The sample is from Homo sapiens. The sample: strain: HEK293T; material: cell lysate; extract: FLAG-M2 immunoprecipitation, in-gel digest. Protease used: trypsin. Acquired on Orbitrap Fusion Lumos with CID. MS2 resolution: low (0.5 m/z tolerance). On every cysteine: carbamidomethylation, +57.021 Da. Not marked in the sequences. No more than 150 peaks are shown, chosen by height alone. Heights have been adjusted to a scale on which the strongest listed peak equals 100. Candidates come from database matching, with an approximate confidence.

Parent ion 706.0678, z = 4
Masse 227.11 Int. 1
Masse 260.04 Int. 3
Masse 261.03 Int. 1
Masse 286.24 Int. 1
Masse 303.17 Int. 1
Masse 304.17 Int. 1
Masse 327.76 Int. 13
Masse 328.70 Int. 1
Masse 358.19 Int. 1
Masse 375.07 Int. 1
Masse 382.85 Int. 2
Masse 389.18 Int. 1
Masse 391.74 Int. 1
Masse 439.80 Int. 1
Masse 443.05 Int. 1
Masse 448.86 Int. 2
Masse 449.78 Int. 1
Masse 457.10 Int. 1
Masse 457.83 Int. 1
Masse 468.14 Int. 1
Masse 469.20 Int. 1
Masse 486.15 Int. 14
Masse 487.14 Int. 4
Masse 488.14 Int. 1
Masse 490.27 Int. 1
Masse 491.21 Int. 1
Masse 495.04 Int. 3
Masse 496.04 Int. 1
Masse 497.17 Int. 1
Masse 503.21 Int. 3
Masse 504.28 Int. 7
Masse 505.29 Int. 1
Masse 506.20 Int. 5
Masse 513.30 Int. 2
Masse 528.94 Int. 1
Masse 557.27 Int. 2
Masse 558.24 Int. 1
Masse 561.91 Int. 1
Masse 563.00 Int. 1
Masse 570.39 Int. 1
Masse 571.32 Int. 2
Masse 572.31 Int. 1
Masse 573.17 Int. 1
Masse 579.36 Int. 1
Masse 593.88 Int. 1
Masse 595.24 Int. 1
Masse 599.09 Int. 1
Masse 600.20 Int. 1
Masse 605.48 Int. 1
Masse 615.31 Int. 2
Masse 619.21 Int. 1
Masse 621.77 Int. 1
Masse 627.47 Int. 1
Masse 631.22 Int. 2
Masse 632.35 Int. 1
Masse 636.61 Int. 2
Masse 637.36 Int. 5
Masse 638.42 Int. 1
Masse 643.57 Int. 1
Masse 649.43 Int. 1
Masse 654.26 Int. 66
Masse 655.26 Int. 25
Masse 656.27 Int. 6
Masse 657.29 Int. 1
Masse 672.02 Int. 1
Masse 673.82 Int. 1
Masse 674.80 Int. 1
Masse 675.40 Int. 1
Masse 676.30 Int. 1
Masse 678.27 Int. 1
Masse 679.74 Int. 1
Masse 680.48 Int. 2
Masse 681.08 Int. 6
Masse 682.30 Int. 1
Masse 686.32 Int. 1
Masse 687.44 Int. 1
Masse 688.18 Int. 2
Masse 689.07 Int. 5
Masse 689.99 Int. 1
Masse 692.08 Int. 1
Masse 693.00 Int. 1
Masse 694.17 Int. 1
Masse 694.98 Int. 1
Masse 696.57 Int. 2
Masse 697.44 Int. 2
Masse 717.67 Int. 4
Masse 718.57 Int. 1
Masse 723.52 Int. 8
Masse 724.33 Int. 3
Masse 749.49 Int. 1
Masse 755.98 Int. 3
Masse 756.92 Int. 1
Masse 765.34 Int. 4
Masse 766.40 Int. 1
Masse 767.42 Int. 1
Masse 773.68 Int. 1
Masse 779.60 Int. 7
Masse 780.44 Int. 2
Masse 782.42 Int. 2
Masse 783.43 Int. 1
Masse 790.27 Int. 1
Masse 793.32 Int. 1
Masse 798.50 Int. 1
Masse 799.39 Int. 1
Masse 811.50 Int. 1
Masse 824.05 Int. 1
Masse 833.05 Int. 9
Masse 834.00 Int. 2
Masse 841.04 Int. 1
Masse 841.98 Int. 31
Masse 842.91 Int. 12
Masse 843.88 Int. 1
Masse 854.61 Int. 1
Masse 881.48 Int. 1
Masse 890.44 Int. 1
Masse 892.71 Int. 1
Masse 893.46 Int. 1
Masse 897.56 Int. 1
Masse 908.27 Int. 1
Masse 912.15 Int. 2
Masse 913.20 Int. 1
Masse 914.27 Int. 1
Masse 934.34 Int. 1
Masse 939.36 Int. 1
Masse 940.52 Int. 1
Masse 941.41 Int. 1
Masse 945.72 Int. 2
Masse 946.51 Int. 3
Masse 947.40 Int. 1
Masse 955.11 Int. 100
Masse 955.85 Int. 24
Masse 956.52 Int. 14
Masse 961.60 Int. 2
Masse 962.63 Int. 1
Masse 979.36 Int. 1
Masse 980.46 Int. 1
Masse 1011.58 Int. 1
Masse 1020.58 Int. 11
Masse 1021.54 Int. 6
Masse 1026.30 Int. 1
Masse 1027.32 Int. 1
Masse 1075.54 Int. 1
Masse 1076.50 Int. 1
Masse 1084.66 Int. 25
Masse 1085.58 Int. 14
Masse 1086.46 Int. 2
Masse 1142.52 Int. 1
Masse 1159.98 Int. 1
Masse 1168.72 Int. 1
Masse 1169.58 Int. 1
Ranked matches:
1. N[+0.9840]GADHLLADAYSGHDGSPEMQPAPQNK: favoured, 70%
2. none of these: outside chance, 30%
Precursor neutral mass: 2820.242 Da
Fragment annotation: 327.76 y6++ | 486.15 y4 | 487.14 y4 isotope | 557.27 y5 | 558.24 y5 isotope | 654.26 y6 | 655.26 y6 isotope | 782.42 y7 | 783.43 y7 isotope | 833.05 b17-H2O++ | 841.98 b17++ | 955.11 b19++ | 1020.58 b20++ | 1084.66 b21++